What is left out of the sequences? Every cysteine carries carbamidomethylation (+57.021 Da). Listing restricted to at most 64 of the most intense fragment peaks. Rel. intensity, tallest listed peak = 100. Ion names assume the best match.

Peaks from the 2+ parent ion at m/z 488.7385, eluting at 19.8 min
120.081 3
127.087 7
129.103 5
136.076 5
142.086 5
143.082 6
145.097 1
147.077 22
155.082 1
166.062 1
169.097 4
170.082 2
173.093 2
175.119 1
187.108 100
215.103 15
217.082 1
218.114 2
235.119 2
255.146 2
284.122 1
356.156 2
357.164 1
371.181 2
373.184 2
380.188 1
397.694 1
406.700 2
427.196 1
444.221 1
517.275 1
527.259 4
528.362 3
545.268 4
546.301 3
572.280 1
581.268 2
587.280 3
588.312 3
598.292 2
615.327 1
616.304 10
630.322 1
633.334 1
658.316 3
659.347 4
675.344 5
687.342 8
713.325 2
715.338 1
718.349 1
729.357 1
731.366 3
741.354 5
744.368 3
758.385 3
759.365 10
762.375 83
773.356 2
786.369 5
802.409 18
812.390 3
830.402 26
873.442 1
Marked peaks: a2 = 187.108 | y8 = 762.375 | b8 = 830.402 | y2 = 147.077 | a8 = 802.409 | b2 = 215.103 | b7 = 759.365 | int. AA = 143.082 | y7 = 675.344 | b7-H2O = 741.354 | y8-H2O = 744.368 | a7 = 731.366 | b5 = 587.280 | y6 = 546.301 | b6 = 658.316 | b8-H2O = 812.390 | int. AT = 173.093 | y3 = 218.114 | int. SER = 373.184 | b7-H2O++ = 371.181 | b8-H2O++ = 406.700 | int. AT-CO = 145.097 | a6 = 630.322 | int. SE = 217.082 | b3-H2O = 284.122 | int. SERA = 444.221 | b7++ = 380.188 | int. AT-H2O = 155.082
Proposed peptide: DVSERATAAG - confident, 99%
Modified residues: none; Theoretical neutral mass: 975.4621 Da; Share of listed intensity explained: 76%; Bonds covered: 7 of 9; Source protein: ubiquitinyl hydrolase 1 (LOC113501340, A0A7E5WC24); Residues: 493-502; Species: Trichoplusia ni; Stretches of unproven order: D1-V2, A9-G10

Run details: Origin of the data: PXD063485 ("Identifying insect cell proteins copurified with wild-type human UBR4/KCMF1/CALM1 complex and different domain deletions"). The specimen is from Trichoplusia ni. Recorded for this sample: strain: High Five cells; material: purified recombinant human UBR4/KCMF1/CALM1 complex with copurified insect proteins; extract: HisTrap affinity and size-exclusion purification. enzyme=Asp-N. Instrument: Orbitrap Exploris 480, HCD.